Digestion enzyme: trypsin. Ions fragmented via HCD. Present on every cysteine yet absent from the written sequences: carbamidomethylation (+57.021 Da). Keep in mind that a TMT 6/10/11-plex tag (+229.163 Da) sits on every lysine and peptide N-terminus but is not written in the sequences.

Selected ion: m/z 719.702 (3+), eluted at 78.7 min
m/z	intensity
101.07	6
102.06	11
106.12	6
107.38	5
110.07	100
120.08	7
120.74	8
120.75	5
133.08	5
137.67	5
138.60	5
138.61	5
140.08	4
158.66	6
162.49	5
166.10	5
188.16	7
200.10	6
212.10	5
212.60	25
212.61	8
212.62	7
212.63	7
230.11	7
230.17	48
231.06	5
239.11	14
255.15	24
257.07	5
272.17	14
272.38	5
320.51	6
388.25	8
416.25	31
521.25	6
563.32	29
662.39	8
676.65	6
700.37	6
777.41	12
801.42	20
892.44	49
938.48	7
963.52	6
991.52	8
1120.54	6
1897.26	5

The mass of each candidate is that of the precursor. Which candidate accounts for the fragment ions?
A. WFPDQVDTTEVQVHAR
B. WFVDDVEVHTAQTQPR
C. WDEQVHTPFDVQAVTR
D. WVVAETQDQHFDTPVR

The answer is B. Per candidate, the matched b and y ions number 2 for A, 11 for B, 1 for C and 1 for D.

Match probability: 99%
Marked peaks:
  110.07 imm H
  892.44 b5
  230.17 cleaved tag
  416.25 b1
  563.32 b2
  255.15 y2-NH3
  801.42 y7
  239.11 internal HT
  272.17 y2
  777.41 b4
  102.06 imm E
  662.39 b3
  388.25 a1
  991.52 b6
  938.48 y8
  120.08 imm F
  230.11 internal QT
  1120.54 b7
  101.07 imm Q
  200.10 internal AQ
  963.52 a6
  700.37 y6
  231.06 internal DD
  212.10 internal QT-H2O